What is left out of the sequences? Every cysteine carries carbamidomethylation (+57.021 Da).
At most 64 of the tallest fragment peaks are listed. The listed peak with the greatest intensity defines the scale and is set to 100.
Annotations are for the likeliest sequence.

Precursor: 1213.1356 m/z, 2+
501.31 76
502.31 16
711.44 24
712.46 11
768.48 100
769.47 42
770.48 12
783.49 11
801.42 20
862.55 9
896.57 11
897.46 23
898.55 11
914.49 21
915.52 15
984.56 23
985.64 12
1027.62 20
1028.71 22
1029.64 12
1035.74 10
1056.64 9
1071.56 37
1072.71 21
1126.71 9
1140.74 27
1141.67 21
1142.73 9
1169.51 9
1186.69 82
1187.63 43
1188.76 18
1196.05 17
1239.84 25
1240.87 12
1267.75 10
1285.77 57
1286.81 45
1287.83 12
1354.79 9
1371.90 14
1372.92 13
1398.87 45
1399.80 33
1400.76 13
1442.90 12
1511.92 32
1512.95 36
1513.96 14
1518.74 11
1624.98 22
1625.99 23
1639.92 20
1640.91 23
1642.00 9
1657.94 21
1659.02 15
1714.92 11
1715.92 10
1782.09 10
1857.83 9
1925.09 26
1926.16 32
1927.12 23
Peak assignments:
ion	m/z
y(4)	501.31
y(6) +PL	711.44
y(7) +G	768.48
y(8) +E	897.46
y(9) +S	984.56
y(10) +S	1071.56
y(11) +D	1186.69
y(12) +V	1285.77
y(13) +L	1398.87
y(14) +L	1511.92
y(15) +I	1624.98
y(16)^2 +V	862.55
b(8)	801.42
b(9) +I	914.49
b(10) +L	1027.62
b(11) +L	1140.74
b(12) +V	1239.84
b(13) +D	1354.79
b(16) +SSE	1657.94
b(17) +G	1714.92
b(19) +PL	1925.09
y(12)-18	1267.75
b(8)-18	783.49
b(9)-18	896.57
b(16)-18	1639.92
y(6) M+1	712.46
y(7) M+1	769.47
y(8) M+1	898.55
b(9) M+1	915.52
y(9) M+1	985.64
y(10) M+1	1072.71
b(11) M+1	1141.67
y(11) M+1	1187.63
b(12) M+1	1240.87
y(12) M+1	1286.81
y(13) M+1	1399.80
y(14) M+1	1512.95
y(15) M+1	1625.99
b(16) M+1	1659.02
b(17) M+1	1715.92
b(19) M+1	1926.16
Top candidate: GLEMVDGVILLVDSSEGPLPQTR, probability 0.99
Modified residues: none; Matched intensity: 79%; Cleavages seen: 12 of 22; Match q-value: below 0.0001; Protein: Large ribosomal subunit assembly factor BipA (bipA, U1FAX6); Location: 95-117; Neutral mass: 2424.257 Da; Residues the ladder does not order: G1-G7, P18-L19, P20-R23

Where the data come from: The biological source of the sample is Cutibacterium granulosum DSM 20700. Proteins were proteolysed with trypsin. The mass spectrometer used was Orbitrap Fusion Lumos, with CID as the fragmentation method. Fragment tolerance: 0.5 m/z.